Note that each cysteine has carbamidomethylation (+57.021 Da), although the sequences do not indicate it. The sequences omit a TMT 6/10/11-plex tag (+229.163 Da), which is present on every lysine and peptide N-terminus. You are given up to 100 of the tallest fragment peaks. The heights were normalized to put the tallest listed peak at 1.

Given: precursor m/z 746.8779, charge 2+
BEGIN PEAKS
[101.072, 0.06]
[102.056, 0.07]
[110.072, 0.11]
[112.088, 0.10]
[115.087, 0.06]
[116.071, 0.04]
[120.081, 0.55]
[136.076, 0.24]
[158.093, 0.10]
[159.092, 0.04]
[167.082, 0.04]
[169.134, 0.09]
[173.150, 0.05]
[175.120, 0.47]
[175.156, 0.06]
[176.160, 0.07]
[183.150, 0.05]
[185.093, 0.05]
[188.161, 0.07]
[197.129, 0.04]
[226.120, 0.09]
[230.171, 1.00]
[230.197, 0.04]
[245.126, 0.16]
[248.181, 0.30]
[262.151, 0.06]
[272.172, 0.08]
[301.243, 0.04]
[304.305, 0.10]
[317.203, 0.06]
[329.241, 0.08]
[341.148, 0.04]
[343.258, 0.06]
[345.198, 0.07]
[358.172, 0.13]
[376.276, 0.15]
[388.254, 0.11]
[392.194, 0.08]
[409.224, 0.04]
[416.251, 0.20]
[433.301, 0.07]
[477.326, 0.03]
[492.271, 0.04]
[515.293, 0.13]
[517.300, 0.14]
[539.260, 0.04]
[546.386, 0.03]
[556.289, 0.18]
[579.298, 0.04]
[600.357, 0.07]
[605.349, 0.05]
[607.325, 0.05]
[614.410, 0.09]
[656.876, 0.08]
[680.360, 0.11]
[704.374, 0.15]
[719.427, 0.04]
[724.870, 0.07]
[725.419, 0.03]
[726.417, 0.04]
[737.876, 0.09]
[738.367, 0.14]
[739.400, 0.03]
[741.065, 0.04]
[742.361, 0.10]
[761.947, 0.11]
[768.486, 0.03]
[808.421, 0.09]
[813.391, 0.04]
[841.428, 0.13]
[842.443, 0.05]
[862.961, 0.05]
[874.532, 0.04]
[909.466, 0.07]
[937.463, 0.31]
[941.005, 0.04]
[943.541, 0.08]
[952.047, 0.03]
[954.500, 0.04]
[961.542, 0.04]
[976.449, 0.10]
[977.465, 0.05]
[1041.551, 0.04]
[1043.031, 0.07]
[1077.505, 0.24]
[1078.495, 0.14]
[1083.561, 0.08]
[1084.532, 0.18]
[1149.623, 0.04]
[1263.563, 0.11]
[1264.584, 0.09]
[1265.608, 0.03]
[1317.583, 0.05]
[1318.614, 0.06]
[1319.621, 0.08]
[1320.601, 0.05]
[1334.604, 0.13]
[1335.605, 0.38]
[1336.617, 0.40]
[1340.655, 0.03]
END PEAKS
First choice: WTYQEFFSR 0.99
Mods: only the fixed ones; Monoisotopic mass: 1491.7350 Da; Matched intensity: 47%; Bonds covered: 8 of 8; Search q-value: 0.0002; Protein match: Unconventional myosin-Va (Myo5a, Q9QYF3); Residues: 701-709; Protein's organism: Rattus norvegicus; Stretches of unproven order: none
Peak annotations: 175.120 y1 | 262.151 y2 | 409.224 y3 | 556.289 y4 | 813.391 y6 | 976.449 y7 | 1077.505 y8 | 539.260 y8^2+ | 416.251 b1 | 517.300 b2 | 680.360 b3 | 808.421 b4 | 937.463 b5 | 1084.532 b6 | 158.093 y1-17 | 245.126 y2-17 | 392.194 y3-17 | 388.254 a1 | 909.466 a5 | 737.876 prec-18^2+ | 738.367 prec-17^2+ | 101.072 imm. Q | 102.056 imm. E | 112.088 imm. R-17 | 120.081 imm. F | 136.076 imm. Y | 159.092 imm. W | 230.171 cleaved tag

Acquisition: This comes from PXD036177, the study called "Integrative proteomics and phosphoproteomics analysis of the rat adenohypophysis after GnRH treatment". Organism of origin: Rattus norvegicus. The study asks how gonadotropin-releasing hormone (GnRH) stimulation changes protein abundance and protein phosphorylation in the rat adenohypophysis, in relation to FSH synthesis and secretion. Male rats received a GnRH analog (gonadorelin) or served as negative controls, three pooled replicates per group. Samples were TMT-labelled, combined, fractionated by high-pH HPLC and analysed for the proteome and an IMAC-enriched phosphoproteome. Conditions of this sample: material: adenohypophysis; multiplexed conditions: negative control and GnRH (gonadorelin) treated. enzyme=trypsin. Acquired on Q Exactive HF with HCD.